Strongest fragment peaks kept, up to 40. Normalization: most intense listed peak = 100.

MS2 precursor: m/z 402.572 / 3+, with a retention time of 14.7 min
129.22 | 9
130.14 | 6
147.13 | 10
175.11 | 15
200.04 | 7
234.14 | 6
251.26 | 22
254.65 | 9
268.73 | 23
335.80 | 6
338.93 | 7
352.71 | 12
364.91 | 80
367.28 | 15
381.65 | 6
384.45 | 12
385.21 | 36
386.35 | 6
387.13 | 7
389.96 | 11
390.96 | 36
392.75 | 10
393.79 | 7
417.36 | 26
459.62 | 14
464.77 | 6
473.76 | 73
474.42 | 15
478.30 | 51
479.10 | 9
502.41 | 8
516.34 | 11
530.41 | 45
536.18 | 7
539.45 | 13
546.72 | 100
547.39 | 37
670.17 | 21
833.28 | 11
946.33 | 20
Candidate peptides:
#1 LHREPAEIIK | near certain
Chemical formula: C54H92N16O15
Calculated mass: 1204.6928 Da
Share of listed intensity explained: 62%
Backbone bonds with an ion: 7 of 9
Protein's organism: Trichococcus patagoniensis
Measured neutral mass: 1204.694 Da
Matched peaks: 546.72 y9^2+; 364.91 y9^3+; 473.76 b8^2+; 478.30 y8^2+; 530.41 b9^2+; 417.36 b7^2+; 268.73 b4^2+; 670.17 y6; 946.33 b8; 352.71 b6^2+; 833.28 b7; 389.96 b3-NH3; 147.13 y1; 502.41 y4; 536.18 b4; 335.80 y6^2+; 464.77 b8-H2O^2+

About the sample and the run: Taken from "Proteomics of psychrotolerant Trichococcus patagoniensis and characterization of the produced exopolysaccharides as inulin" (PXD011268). organism=Trichococcus patagoniensis. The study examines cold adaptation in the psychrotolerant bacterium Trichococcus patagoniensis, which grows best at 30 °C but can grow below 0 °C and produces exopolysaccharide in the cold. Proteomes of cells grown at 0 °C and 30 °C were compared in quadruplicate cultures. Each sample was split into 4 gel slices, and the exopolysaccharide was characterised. Conditions of this sample: strain: DSM 18806T; material: cells; treatment: growth at 30 °C; extract: French press lysate, in-gel tryptic digest; fraction: gel slice a. The peptides result from digestion with trypsin. Mass spectrometer LTQ Orbitrap, fragmentation CID. Fragment tolerance: 0.5 m/z.